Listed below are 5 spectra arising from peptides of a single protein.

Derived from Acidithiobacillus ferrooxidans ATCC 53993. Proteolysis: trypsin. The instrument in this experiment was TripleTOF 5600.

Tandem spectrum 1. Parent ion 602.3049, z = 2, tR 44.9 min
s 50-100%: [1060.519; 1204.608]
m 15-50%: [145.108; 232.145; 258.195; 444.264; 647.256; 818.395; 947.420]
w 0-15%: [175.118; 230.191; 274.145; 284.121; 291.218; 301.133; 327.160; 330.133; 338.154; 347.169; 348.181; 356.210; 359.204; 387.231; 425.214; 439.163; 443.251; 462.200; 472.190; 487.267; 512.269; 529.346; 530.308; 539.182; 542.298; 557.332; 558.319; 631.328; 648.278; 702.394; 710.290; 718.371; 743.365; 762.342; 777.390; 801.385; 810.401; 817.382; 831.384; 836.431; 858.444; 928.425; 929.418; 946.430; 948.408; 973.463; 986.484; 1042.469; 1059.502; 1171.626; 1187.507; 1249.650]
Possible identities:
1) [+144.1021]-LEGLGQDDGR - 99%
Annotated peaks:
m/z 145.11: intact tag
m/z 175.12: y1
m/z 232.15: y2
m/z 258.20: b1
m/z 347.17: y3
m/z 387.23: b2
m/z 444.26: b3
m/z 462.20: y4
m/z 529.35: a4
m/z 557.33: b4
m/z 817.38: y8
m/z 928.43: y9-H2O
m/z 929.42: y9-NH3
m/z 946.43: y9

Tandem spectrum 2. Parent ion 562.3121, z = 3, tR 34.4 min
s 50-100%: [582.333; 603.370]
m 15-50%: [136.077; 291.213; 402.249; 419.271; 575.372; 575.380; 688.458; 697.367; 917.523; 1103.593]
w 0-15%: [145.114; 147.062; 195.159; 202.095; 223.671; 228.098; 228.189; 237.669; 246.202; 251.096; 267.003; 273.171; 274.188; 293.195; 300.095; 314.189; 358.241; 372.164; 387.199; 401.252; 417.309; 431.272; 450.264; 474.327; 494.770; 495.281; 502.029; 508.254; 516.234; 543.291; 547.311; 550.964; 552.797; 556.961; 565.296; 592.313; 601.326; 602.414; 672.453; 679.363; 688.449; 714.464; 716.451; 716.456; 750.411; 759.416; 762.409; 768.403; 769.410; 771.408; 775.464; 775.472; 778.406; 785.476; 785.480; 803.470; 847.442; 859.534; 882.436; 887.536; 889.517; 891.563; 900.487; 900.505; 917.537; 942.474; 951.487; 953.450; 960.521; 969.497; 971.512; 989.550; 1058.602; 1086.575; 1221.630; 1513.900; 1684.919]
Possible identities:
1) [+144.1021]-K[+144.1021]GELSNADYQK[+144.1021] - 99%
Annotated peaks:
m/z 136.08: Imm-Y
m/z 237.67: b2++
m/z 274.19: y1-NH3
m/z 291.21: y1
m/z 402.25: b5++
m/z 417.31: b1
m/z 419.27: y2
m/z 450.26: b6-H2O++
m/z 474.33: b2
m/z 543.29: b8-H2O++
m/z 575.37: a3
m/z 582.33: y3
m/z 603.37: b3
m/z 679.36: y4-H2O
m/z 688.46: a4
m/z 697.37: y4
m/z 716.46: b4
m/z 768.40: y5
m/z 785.48: b5-H2O
m/z 882.44: y6
m/z 900.51: b6-NH3
m/z 917.52: b6
m/z 1086.58: b8-NH3
m/z 1103.59: b8
m/z 1684.92: precursor

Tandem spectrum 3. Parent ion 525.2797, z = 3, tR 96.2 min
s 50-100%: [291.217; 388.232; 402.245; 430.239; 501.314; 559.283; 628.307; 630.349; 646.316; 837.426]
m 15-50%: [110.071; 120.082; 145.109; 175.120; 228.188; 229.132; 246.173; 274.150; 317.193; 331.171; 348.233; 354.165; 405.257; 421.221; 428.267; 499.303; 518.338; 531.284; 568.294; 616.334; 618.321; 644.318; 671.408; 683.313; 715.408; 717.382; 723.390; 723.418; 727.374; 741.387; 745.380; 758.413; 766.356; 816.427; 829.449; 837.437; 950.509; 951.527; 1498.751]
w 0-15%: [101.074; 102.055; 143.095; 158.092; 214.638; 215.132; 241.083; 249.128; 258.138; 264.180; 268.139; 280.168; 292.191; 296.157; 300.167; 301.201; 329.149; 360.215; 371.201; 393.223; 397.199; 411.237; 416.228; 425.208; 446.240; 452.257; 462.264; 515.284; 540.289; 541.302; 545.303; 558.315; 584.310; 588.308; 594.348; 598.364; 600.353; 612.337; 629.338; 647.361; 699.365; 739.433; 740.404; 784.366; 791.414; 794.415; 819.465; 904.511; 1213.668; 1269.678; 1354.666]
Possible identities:
1) [+144.1021]-EGVESVAQELAAAR - 99%
Annotated peaks:
m/z 102.06: Imm-E
m/z 145.11: intact tag
m/z 158.09: y1-NH3
m/z 175.12: y1
m/z 229.13: y2-NH3
m/z 274.15: b1
m/z 300.17: y3-NH3
m/z 317.19: y3
m/z 331.17: b2
m/z 371.20: y4-NH3
m/z 388.23: y4
m/z 402.25: a3
m/z 430.24: b3
m/z 501.31: y5
m/z 531.28: a4
m/z 559.28: b4
m/z 612.34: y6-H2O
m/z 618.32: a5
m/z 628.31: b5-H2O
m/z 630.35: y6
m/z 646.32: b5
m/z 727.37: b6-H2O
m/z 740.40: y7-H2O
m/z 741.39: y7-NH3
m/z 745.38: b6
m/z 758.41: y7
m/z 816.43: b7
m/z 829.45: y8

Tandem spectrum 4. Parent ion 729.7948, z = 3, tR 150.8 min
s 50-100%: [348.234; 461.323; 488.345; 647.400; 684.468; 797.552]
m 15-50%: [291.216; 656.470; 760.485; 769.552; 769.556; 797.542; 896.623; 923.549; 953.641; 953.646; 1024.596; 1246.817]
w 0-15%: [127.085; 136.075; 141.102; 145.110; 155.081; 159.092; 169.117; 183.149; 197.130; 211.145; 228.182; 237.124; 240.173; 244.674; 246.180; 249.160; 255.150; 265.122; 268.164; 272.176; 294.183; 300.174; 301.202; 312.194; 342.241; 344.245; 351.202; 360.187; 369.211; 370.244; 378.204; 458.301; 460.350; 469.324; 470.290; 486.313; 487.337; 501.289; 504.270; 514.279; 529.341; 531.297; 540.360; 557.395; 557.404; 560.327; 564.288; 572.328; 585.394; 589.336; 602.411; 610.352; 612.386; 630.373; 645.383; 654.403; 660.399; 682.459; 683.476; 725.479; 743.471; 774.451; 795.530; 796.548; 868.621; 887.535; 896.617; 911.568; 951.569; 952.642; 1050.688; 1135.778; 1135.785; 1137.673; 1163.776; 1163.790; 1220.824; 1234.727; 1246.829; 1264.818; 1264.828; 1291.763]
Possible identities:
1) [+144.1021]-AK[+144.1021]PVLVGPITYLWLGK[+144.1021] - 99%
Annotated peaks:
m/z 127.09: int(GP-CO)
m/z 136.08: Imm-Y
m/z 145.11: intact tag
m/z 155.08: int(GP)
m/z 159.09: Imm-W
m/z 183.15: int(PI-CO)
m/z 197.13: int(PV)
m/z 211.15: int(PI)
m/z 244.67: b2++
m/z 268.16: int(GPI)
m/z 291.22: y1
m/z 294.18: int(PIT-H2O)
m/z 312.19: int(PIT)
m/z 348.23: y2
m/z 369.21: int(GPIT)
m/z 378.20: int(ITY)
m/z 460.35: a2
m/z 461.32: y3
m/z 469.32: int(K[+144.1021]PV)
m/z 488.35: b2
m/z 557.40: a3
m/z 560.33: y8-H2O++
m/z 585.39: b3
m/z 630.37: y4-NH3
m/z 647.40: y4
m/z 656.47: a4
m/z 684.47: b4
m/z 743.47: y5-NH3
m/z 760.49: y5
m/z 769.56: a5
m/z 797.55: b5
m/z 868.62: a6
m/z 896.62: b6
m/z 911.57: b14-H2O++
m/z 923.55: y6
m/z 953.64: b7
m/z 1024.60: y7
m/z 1050.69: b8
m/z 1135.79: a9
m/z 1137.67: y8
m/z 1163.78: b9
m/z 1234.73: y9
m/z 1246.82: b10-H2O
m/z 1264.82: b10
m/z 1291.76: y10

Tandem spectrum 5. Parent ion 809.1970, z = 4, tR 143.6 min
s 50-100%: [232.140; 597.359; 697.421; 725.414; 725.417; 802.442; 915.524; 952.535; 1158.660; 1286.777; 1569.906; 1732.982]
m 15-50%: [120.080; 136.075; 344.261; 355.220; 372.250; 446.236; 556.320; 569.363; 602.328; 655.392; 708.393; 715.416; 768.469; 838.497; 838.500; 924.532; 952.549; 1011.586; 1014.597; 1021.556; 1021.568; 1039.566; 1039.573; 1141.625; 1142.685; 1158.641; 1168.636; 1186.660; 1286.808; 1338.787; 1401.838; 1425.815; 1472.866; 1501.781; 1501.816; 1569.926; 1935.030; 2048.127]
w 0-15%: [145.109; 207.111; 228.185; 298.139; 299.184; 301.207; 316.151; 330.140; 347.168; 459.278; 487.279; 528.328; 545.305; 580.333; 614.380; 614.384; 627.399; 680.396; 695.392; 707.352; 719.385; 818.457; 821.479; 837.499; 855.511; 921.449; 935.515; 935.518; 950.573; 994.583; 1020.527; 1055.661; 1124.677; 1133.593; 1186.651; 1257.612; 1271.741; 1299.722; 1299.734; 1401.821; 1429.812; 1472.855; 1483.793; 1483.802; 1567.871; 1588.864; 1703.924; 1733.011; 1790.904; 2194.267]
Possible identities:
1) [+144.1021]-RAPQQLNSFLSDYPADK[+144.1021]VLSLGVVDGR - 99%
Annotated peaks:
m/z 120.08: Imm-F
m/z 136.08: Imm-Y
m/z 145.11: intact tag
m/z 232.14: y2
m/z 298.14: int(LSD-H2O)
m/z 299.18: b4++
m/z 301.21: b1
m/z 316.15: int(LSD)
m/z 330.14: y3-NH3
m/z 347.17: y3
m/z 355.22: b2-NH3
m/z 372.25: b2
m/z 446.24: y4
m/z 545.31: y5
m/z 556.32: int(PADK[+144.1021])
m/z 569.36: a4
m/z 580.33: b4-NH3
m/z 597.36: b4
m/z 602.33: y6
m/z 655.39: int(PADK[+144.1021]V)
m/z 697.42: a5
m/z 708.39: b5-NH3
m/z 715.42: y7
m/z 725.42: b5
m/z 802.44: y8
m/z 821.48: b6-NH3
m/z 838.50: b6
m/z 915.52: y9
m/z 935.52: b7-NH3
m/z 952.55: b7
m/z 1011.59: a8
m/z 1014.60: y10
m/z 1021.57: b8-H2O
m/z 1039.57: b8
m/z 1141.63: y20++
m/z 1168.64: b9-H2O
m/z 1186.65: b9
m/z 1271.74: a10
m/z 1286.78: y11
m/z 1299.73: b10
m/z 1401.82: y12
m/z 1472.86: y13
m/z 1483.79: b12-H2O
m/z 1501.78: b12
m/z 1501.82: b25++
m/z 1569.91: y14
m/z 1732.98: y15
m/z 1935.03: y17
m/z 2048.13: y18

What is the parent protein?
5-methyltetrahydropteroyltriglutamate--homocysteine methyltransferase (metE, B5ELU7).

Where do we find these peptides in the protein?
AKPVLVGPITYLWLGK (152-167), RAPQQLNSFLSDYPADKVLSLGVVDGR (292-318), EGVESVAQELAAAR (391-404), LEGLGQDDGR (425-434), KGELSNADYQK (478-488).

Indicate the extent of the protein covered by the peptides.
78 of 784 residues covered (10%).